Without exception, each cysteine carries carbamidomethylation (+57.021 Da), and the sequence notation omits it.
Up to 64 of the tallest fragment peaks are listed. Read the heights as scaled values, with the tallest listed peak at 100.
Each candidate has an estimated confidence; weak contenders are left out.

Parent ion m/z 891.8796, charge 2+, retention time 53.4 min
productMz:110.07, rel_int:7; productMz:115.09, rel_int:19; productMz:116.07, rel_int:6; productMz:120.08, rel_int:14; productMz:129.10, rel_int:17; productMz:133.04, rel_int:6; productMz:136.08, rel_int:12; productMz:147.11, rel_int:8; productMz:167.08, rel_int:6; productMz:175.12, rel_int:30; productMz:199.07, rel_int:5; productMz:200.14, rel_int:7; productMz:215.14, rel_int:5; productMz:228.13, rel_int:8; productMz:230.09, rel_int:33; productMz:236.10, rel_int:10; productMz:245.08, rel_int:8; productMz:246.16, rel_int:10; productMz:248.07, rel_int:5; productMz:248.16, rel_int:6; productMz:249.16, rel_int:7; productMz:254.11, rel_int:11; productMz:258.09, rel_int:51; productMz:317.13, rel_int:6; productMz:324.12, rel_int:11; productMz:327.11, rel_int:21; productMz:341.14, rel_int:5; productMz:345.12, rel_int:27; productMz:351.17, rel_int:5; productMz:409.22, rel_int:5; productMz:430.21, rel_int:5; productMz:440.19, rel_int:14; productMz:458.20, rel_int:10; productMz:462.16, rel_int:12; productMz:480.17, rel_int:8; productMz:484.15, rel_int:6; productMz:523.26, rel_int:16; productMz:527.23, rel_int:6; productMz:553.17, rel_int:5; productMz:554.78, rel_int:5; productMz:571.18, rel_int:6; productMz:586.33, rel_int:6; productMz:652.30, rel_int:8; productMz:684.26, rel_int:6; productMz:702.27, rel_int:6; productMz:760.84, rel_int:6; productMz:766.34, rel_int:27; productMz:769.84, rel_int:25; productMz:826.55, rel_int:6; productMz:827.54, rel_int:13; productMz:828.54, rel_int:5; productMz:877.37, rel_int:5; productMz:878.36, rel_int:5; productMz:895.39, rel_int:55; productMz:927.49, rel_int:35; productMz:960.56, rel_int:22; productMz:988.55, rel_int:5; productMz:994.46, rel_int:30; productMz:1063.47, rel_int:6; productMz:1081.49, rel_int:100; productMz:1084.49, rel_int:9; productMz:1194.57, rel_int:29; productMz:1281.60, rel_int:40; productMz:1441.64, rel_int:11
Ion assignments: 133.04 = imm C(cam); 136.08 = imm Y; 175.12 = y1; 230.09 = int(PC-CO); 245.08 = b2; 246.16 = y2; 248.07 = int(CS); 258.09 = int(PC); 324.12 = b3-H2O; 327.11 = int(PCS-H2O); 345.12 = int(PCS); 409.22 = y3; 458.20 = int(PCSL); 484.15 = b4-H2O; 523.26 = y4; 571.18 = b5-H2O; 652.30 = y5; 684.26 = b6-H2O; 702.27 = b6; 760.84 = y13-H2O 2+; 766.34 = y6; 769.84 = y13 2+; 877.37 = y7-H2O; 878.36 = y7-NH3; 895.39 = y7; 994.46 = y8; 1063.47 = y9-H2O; 1081.49 = y9; 1194.57 = y10; 1281.60 = y11; 1441.64 = y12
Peptide: EDPCSLSVENENYAR (confidence 0.99)
Theoretical neutral mass: 1781.7526 Da; Precursor mass error: -4.5 ppm; Matched intensity: 67%; Protein: Mucin-5B (MUC5B, Q9HC84); Location: 605-619; Residues the ladder does not order: E1-D2

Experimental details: Species listed for the study: Mycobacterium tuberculosis and Homo sapiens. Conditions of this sample: extract: FASP tryptic digest. The proteins underwent trypsin digestion. MS/MS on Q Exactive, fragmentation by HCD.